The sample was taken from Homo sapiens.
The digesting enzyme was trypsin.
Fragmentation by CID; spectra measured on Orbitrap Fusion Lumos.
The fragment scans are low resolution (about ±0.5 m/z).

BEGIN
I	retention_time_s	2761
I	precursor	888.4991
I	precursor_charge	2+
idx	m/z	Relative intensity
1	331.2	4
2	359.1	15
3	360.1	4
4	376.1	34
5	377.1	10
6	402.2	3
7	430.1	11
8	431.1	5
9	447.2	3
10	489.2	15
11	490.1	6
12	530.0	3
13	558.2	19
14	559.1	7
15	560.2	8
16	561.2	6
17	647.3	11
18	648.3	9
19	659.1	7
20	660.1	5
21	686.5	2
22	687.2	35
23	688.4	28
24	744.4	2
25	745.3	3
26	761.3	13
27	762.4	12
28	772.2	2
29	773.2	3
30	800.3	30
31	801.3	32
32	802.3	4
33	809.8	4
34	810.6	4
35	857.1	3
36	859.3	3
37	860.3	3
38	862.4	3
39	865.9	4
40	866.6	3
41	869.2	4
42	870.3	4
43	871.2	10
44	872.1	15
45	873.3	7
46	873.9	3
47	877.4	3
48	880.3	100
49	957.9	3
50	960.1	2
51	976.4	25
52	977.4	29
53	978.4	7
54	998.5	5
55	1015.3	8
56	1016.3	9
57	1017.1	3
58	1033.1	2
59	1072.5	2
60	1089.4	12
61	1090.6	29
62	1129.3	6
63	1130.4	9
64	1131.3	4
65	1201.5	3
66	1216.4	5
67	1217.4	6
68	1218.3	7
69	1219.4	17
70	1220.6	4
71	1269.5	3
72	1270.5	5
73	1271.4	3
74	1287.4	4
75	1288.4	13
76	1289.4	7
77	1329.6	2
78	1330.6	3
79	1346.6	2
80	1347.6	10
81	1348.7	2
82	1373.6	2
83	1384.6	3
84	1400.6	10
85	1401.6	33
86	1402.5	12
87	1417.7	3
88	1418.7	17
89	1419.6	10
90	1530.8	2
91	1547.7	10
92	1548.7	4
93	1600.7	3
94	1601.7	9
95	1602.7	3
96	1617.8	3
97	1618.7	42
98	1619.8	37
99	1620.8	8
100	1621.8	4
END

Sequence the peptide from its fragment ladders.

From precursor m/z 888.4991 and charge 2+, the neutral mass comes to 1774.984 Da.

We read the y series from the C-terminus, starting from water plus a proton (19.018):
y1 376.1: +357.1 = K(+229.16)
y2 489.2: +113.1 = L/I
y3 560.2: +71.0 = A
y4 647.3: +87.1 = S
y5 761.3: +114.0 = N
y7 976.4: +215.1 = a gap that could be N + T, or Q + S
y8 1089.4: +113.0 = L/I
y10 1346.6: +257.2 = a gap that could be A + W, or E + Q, or R + T
y11 1417.7: +71.1 = A
Subtracting the last y ion from MH+: 358.3 = E with the terminal +229.16

b series read N-terminus first; origin at a proton (1.007):
b1 359.1: +358.1 = E with the terminal +229.16
b2 430.1: +71.0 = A
b3 558.2: +128.1 = Q
b4 687.2: +129.0 = E
b5 800.3: +113.1 = L/I
b7 1015.3: +215.0 = a gap that could be N + T, or Q + S
b9 1216.4: +201.1 = a gap that could be N + S
b10 1287.4: +71.0 = A
b11 1400.6: +113.2 = L/I
How far from the last b ion to MH+ minus water? 357.4 = K(+229.16)

So far the sequence reads [+229.1629]-EAQEL[215.0 Da]NSALK[+229.1629], with masses in place of the unread parts. L stands for leucine or isoleucine, which have the same mass.

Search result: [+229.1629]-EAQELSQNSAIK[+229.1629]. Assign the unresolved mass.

- SQ: calculated 215.091, observed 215.0
Its calculated mass is 1774.983 Da, and the precursor gives 1774.984.

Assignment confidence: almost certain
Labelled peaks:
880.3,precursor-NH3^2
687.2,b4
376.1,y1
800.3,b5
976.4,y7
558.2,b3
359.1,b1
489.2,y2
761.3,y5
1089.4,y8
430.1,b2
647.3,y4
377.1,y1 iso1
1400.6,b11
560.2,y3
1015.3,b7
659.1,a4
559.1,b3 iso1
490.1,y2 iso1
1270.5,b10-NH3
1216.4,b9
331.2,a1
1287.4,b10
360.1,b1 iso1
870.3,b6-NH3
1271.4,b10-NH3 iso1
1417.7,y11
1269.5,b10-H2O
1201.5,y9-NH3
859.3,a6
402.2,a2
744.4,y5-NH3
1329.6,y10-NH3
1072.5,y8-NH3
772.2,a5
1346.6,y10